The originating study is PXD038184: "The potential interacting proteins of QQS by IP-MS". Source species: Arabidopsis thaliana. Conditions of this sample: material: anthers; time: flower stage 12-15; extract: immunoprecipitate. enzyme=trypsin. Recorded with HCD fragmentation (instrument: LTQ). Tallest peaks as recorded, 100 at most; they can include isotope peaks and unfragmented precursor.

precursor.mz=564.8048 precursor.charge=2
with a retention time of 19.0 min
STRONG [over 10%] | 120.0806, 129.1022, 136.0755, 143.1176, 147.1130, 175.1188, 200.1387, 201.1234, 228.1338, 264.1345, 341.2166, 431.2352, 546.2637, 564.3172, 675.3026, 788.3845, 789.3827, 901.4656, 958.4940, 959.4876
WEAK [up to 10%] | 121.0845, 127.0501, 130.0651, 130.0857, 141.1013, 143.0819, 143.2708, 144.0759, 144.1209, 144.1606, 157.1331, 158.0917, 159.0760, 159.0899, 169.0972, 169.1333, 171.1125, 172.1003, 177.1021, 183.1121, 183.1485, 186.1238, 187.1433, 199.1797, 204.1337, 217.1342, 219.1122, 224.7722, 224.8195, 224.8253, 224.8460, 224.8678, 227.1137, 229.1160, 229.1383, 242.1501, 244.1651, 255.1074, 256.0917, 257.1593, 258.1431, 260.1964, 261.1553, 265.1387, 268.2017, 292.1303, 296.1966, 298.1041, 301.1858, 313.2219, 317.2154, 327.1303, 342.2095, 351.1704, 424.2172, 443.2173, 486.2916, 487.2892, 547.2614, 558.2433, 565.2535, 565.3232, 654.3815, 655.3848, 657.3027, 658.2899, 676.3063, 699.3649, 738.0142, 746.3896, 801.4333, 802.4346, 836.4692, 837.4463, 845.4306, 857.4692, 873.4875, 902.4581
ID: [+57.0215]-LGIIEDAANR (confidence 85%)
PTMs: carbamidomethylation on the N-terminus | Chemical formula: C47H81N15O17 | Theoretical neutral mass: 1127.5935 Da | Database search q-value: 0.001 | Observed mass: 1127.595 Da | Order not shown by the fragments: A7-N9
Assigned peaks:
ion	m/z
y1	175.1188
y4	431.2352
y5	546.2637
y6	675.3026
y7	788.3845
y8	901.4656
y9	958.4940
b1	171.1125
b2	228.1338
b3	341.2166
y1-NH3	158.0917
a1	143.1176
a2	200.1387
a3	313.2219
int. AA	143.0819
a1 iso1	144.1209
b2 iso1	229.1383
y6 iso1	676.3063
y7 iso1	789.3827